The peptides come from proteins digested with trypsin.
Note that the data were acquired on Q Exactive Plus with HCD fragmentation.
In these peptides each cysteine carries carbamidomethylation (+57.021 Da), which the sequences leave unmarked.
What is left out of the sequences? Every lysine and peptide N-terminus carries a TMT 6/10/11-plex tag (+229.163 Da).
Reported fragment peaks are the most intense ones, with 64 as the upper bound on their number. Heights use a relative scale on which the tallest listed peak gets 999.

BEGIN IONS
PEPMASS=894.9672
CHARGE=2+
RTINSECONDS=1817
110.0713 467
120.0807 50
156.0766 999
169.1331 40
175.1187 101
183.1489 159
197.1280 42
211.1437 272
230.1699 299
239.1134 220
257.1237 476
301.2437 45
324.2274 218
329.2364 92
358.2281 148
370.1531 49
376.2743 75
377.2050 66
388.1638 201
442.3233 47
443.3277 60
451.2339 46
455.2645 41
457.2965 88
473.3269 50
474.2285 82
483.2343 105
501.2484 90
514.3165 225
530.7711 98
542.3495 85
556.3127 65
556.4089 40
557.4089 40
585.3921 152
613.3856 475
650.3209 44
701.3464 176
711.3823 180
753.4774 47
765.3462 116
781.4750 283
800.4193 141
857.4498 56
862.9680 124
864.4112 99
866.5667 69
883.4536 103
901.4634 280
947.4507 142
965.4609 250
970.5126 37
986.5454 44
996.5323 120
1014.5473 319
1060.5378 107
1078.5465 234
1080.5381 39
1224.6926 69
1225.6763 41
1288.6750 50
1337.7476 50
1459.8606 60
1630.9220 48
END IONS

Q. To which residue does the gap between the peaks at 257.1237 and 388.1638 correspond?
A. A residue mass of 131.0405, that of methionine (M), matches the observed gap of 131.0401.

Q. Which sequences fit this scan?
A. M(+15.99)LCDVTIPLLMTH, probability 0.99

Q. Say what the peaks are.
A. imm(H) 110.07; y1 156.08; IP-CO internal 183.15; IP internal 211.14; cleaved tag 230.17; y2-H2O 239.11; y2 257.12; IPL internal 324.23; y3-H2O 370.15; b1 377.21; y3 388.16; PLLM internal 455.26; y4-H2O 483.23; y4 501.25; PLLMT internal 556.31; b3 650.32; b4-CH4SO 701.35; y6 711.38; b4 765.35; b5-CH4SO 800.42; precursor-CH4SO^2+ 862.97; b5 864.41; b6-CH4SO 901.46; b6-H2O 947.45; b6 965.46; b7-CH4SO 1014.55; b7-H2O 1060.54; b7 1078.55; b9 1288.68

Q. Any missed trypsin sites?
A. None present.

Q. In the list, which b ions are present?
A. b1, b3, b4, b5, b6, b7 and b9.

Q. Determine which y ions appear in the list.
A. y1, y2, y3, y4 and y6.